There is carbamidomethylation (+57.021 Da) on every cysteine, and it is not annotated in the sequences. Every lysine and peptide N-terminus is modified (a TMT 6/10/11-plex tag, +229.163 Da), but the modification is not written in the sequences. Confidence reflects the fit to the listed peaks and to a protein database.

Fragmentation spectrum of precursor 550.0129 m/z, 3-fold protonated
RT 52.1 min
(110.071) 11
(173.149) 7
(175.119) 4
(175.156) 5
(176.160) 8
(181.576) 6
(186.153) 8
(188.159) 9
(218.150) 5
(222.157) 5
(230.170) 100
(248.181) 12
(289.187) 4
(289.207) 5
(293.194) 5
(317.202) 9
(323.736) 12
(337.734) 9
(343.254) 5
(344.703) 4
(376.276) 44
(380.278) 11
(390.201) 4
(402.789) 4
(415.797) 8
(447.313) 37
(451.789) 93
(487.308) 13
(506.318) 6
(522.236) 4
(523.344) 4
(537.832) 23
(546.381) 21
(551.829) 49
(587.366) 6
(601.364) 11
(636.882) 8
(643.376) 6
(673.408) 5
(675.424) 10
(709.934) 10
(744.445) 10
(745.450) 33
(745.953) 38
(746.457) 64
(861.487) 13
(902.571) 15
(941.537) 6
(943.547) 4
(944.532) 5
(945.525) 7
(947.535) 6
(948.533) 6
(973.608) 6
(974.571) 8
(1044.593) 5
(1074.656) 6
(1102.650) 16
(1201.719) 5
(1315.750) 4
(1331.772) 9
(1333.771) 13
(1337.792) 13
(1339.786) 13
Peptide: SKLDAEVAK, confident, 99%
Matched intensity: 59%
Cleavages seen: 8 of 8
Protein: Catenin alpha-2 (Ctnna2, Q61301)
Position in protein: 695-703
Precursor neutral mass: 1647.017 Da
Residues whose order the peaks leave open: none
Explained peaks: 230.17 [tag ion] | 451.79 [b4++] | 746.46 [y5] | 551.83 [b6++] | 376.28 [y1] | 447.31 [y2] | 546.38 [y3] | 1102.65 [b6] | 902.57 [b4] | 487.31 [b5++] | 861.49 [y6] | 601.36 [b7++] | 675.42 [y4] | 317.20 [b1] | 337.73 [b2++] | 974.57 [y7] | 636.88 [b8++] | 1074.66 [a6] | 973.61 [b5] | 1201.72 [b7] | 289.21 [a1]

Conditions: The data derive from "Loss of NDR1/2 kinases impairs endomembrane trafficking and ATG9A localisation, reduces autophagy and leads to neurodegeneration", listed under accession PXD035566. Material from Mus musculus was analysed. Recorded for this sample: strain: C57BL/6J background; material: hippocampus; time: postnatal day 20; extract: total proteome (phospho-enrichment flow-through), high-pH reversed-phase fraction; tmt mix: 5 control and 5 Ndr1/2 double knockout hippocampi; fraction: high-pH fraction 4. Digest: trypsin. Which instrument and fragmentation? Orbitrap Eclipse and HCD.